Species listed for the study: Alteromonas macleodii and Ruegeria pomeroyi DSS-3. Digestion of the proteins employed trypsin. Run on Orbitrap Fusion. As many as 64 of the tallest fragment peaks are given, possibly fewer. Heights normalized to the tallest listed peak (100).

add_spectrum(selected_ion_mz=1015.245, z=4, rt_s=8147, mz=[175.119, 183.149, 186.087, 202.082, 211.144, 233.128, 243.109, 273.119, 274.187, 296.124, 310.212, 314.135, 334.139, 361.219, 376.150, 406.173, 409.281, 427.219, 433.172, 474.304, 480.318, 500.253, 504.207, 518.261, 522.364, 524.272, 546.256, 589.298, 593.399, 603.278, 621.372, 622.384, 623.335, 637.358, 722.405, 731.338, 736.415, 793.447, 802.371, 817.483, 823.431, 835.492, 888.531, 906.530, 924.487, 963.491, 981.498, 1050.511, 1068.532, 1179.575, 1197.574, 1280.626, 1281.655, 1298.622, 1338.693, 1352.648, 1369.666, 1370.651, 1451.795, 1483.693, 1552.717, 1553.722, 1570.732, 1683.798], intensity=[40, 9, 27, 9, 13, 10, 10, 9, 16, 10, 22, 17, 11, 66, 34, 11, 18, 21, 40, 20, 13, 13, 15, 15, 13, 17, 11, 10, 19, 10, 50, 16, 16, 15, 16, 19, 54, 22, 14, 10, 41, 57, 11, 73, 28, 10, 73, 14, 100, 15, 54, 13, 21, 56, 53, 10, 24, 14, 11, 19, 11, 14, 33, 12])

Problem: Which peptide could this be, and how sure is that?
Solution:
* LPSEPLVVAPYDGIGQYGGQFDALSNATESGTSDFLSVR, 99%

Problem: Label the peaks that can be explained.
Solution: {"175.119": "y1", "183.149": "a2", "186.087": "internal GQ", "202.082": "internal SN", "211.144": "b2", "243.109": "internal GGQ", "273.119": "internal SNA", "274.187": "y2", "296.124": "internal PSE-H2O", "310.212": "internal PLV", "314.135": "internal PSE", "334.139": "internal FDA", "361.219": "y3", "376.150": "internal PYD", "406.173": "internal GQYG", "409.281": "internal PLVV", "427.219": "b4", "433.172": "internal PYDG", "474.304": "y4", "480.318": "internal PLVVA", "524.272": "b5", "546.256": "internal PYDGI", "603.278": "internal PYDGIG", "621.372": "y5", "623.335": "internal PSEPLV", "637.358": "b6", "817.483": "b8-H2O", "823.431": "y7", "835.492": "b8", "906.530": "b9", "963.491": "y9-H2O", "981.498": "y9", "1068.532": "y10", "1197.574": "y11", "1298.622": "y12", "1338.693": "b13", "1369.666": "y13", "1483.693": "y14", "1552.717": "y15-H2O", "1553.722": "y15-H2O isotope", "1570.732": "y15"}

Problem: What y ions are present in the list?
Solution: y1, y2, y3, y4, y5, y7, y9, y10, y11, y12, y13, y14 and y15.

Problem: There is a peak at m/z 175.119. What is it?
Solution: m/z: 175.119 | Ion: y1 | Description: the last residue (R), charge 1+

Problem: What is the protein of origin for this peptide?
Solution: Oligopeptide ABC transporter, periplasmic oligopeptide-binding protein (SPO0706, Q5LVJ5, Ruegeria pomeroyi), residues 83 to 121.